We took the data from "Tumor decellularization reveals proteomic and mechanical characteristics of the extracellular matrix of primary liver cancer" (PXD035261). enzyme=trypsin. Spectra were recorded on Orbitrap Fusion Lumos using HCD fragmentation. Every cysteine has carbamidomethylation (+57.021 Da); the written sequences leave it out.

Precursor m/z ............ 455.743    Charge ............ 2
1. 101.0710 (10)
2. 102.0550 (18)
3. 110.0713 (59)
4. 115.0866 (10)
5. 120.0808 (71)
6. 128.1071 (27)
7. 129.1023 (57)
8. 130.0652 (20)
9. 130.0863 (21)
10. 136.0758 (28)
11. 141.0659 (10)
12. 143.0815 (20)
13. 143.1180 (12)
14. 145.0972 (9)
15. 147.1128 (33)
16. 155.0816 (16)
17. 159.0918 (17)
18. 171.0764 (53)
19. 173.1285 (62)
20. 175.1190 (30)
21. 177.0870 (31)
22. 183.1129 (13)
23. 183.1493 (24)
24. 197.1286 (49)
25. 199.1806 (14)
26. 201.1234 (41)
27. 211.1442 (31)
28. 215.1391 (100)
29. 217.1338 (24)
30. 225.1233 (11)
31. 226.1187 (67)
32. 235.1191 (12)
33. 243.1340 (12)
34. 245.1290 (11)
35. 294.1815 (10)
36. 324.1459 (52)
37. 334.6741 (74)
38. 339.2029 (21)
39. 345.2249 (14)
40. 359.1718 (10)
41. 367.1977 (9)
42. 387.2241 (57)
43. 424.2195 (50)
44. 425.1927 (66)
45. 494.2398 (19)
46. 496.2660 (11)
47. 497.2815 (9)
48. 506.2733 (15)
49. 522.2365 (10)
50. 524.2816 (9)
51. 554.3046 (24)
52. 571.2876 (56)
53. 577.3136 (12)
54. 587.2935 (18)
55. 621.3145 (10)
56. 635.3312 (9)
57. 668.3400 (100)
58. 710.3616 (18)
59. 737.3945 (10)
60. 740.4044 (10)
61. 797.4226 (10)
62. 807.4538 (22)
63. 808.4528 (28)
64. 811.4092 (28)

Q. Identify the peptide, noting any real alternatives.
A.
1. VTWHPLSA - 99%

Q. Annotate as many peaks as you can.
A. 110.0713 -> imm H; 159.0918 -> imm W; 173.1285 -> a2; 177.0870 -> y2; 183.1129 -> b2-18; 201.1234 -> b2; 387.2241 -> y4; 506.2733 -> y5-18; 524.2816 -> y5; 621.3145 -> b5; 710.3616 -> y6; 811.4092 -> y7